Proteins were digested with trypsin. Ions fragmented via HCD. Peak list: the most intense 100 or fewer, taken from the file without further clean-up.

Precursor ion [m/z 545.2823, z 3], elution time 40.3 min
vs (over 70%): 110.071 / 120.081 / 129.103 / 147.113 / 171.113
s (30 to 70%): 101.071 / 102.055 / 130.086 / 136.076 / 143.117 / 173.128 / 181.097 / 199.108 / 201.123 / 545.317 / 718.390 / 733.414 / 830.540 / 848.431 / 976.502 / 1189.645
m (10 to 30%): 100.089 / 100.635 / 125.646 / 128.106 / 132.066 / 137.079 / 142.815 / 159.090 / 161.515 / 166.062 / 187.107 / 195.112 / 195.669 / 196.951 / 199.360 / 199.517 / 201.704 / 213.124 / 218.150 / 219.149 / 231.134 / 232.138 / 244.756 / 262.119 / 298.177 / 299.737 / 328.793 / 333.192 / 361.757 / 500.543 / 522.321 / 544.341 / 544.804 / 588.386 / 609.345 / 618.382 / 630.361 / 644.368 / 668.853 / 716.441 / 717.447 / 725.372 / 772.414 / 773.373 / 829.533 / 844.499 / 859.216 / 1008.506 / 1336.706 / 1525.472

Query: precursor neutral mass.
Evaluating 3 × (m/z − 1.00728) gives 1632.825 Da.

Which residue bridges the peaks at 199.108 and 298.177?
The spacing of 99.069 matches valine (V), whose residue mass is 99.068.

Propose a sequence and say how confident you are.
PTVFGGVQDDMRIAK - almost certain

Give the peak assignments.
mz,ion
147.113,y1
218.150,y2
618.382,y5
733.414,y6
848.431,y7
976.502,y8
199.108,b2
298.177,b3
129.103,y1-H2O
130.086,y1-NH3
201.123,y2-NH3
181.097,b2-H2O
171.113,a2
262.119,internal-FGG
101.071,imm. Q
120.081,imm. F

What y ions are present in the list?
y1, y2, y5, y6, y7 and y8.